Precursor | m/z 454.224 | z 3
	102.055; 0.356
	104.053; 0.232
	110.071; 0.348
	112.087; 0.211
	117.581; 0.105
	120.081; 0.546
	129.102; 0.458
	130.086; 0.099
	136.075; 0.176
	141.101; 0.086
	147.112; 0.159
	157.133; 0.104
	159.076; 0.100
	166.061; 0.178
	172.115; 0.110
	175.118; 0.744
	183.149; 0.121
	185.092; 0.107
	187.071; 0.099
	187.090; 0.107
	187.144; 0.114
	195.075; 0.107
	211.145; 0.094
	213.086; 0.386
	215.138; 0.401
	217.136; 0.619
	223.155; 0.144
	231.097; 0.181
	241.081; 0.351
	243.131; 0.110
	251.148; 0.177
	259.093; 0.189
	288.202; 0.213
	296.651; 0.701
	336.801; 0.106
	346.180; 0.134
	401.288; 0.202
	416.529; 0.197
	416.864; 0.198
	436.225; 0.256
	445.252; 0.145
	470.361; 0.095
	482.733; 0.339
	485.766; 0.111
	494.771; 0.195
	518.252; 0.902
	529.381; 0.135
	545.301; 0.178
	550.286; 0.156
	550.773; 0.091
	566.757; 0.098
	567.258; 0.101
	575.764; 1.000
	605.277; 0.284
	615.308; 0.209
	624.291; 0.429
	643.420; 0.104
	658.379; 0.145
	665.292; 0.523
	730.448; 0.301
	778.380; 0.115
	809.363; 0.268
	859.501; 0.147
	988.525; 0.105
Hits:
1) LPDASGIDTC(+57.02)RR: 0.99
Modifications: carbamidomethylation on C10; Calculated monoisotopic mass: 1359.6565 Da; Backbone bonds with an ion: 6 of 11; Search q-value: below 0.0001; Protein: Transcriptional regulatory protein DevR (DosR) (devR, A0A0K2G7Q0); Location: 61-72; Protein's organism: Nitrospira moscoviensis; Measured neutral mass: 1359.650 Da; Residues the ladder does not order: S5-D8, T9-R11
Matched peaks: imm. R-NH3 112.087, y1 175.118, a2 183.149, b2 211.145, y4²⁺ 296.651, y11³⁺ 416.529, y11³⁺ isotope 416.864, y8²⁺ 482.733, y9²⁺ 518.252, y10-H2O²⁺ 566.757, y10-H2O²⁺ isotope 567.258, y10²⁺ 575.764, y11²⁺ 624.291
Probably co-isolated: LEEEESNKLLR (3+), giving b2 243.131, y2 288.202, y3 401.288, y4 529.381, y5 643.420, y7 859.501

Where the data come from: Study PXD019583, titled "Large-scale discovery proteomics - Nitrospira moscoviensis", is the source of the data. Species sampled: Nitrospira moscoviensis. Recorded for this sample: run type: fraction series; strain: M-1; genome: NZ_CP011801.1; material: cells; medium: NOB mineral salts medium with nitrite; setting: membrane bioreactor, steady state; extract: soluble protein fraction, high pH reversed-phase fractionated; fraction: high pH fraction 8. Protein digestion was performed with trypsin. Measurements were performed with Q Exactive as the instrument.